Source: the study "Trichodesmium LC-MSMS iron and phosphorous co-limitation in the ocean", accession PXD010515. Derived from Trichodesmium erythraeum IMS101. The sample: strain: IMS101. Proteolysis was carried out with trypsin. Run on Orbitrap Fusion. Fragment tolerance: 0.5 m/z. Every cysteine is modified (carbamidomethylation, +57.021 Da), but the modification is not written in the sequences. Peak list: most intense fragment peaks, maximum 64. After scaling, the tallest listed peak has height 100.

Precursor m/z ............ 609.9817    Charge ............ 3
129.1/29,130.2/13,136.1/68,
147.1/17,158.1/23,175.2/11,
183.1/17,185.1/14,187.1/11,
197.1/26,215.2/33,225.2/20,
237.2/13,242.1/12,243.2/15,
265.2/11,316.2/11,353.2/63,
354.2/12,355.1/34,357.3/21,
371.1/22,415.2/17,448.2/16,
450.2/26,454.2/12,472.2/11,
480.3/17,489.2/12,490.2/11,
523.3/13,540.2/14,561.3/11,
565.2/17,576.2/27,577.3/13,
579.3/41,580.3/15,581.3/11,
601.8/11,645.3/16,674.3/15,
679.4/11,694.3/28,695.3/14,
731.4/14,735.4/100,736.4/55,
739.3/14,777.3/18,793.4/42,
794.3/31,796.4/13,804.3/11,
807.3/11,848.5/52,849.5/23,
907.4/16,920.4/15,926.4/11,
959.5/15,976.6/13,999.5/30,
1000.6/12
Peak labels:
175.2 → y1 +R
450.2 → y4 +AGF
565.2 → y5 +D
694.3 → y6 +E
793.4 → y7 +V
731.4 → y13²⁺
480.3 → b4
907.4 → b8
454.2 → b8²⁺
158.1 → y1-NH3
777.3 → b7-NH3
695.3 → y6 isotope
Putative peptide: QTHITVNLQVEDAGFR
Reliability: 0.99
Monoisotopic mass: 1826.9275 Da
Mass error: -2.3 ppm
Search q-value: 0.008
Protein: DNA topoisomerase 1 (topA, Q11AC4)
Species: Trichodesmium erythraeum
Precursor neutral mass: 1826.923 Da